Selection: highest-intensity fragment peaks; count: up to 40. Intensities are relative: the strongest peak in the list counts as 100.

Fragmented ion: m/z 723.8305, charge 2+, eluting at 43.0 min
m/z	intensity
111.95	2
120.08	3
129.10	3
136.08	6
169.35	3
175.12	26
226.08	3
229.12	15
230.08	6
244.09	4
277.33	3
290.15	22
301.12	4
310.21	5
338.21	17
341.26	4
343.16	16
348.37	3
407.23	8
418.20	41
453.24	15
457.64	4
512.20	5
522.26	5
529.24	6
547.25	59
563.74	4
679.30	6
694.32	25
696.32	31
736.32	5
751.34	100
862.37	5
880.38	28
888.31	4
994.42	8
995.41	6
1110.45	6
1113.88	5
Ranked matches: {"(-17.03)-QLLDNEGFEQDR": 0.99}
Elemental formula: C61H91N17O24
Monoisotopic mass: 1445.6423 Da
Bonds covered: 9 of 11
Source protein: TBC1 domain family member 9 (TBC1D9, Q6ZT07)
Taxon: Homo sapiens
Precursor neutral mass: 1445.646 Da
Residues the ladder does not order: Q1-L3
Interpreted peaks: 175.12 (y1) | 290.15 (y2) | 418.20 (y3) | 547.25 (y4) | 694.32 (y5) | 751.34 (y6) | 880.38 (y7) | 994.42 (y8) | 338.21 (b3) | 453.24 (b4) | 696.32 (b6) | 529.24 (y4-H2O) | 862.37 (y7-H2O) | 679.30 (b6-NH3) | 736.32 (b7-NH3) | 310.21 (a3) | 226.08 (internal-NE-H2O) | 229.12 (internal-LD) | 230.08 (internal-DN) | 244.09 (internal-NE) | 343.16 (internal-LDN) | 120.08 (Imm-F)

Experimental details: The material is from Homo sapiens. Protease for the digest: trypsin. MS2 fragmentation method: HCD.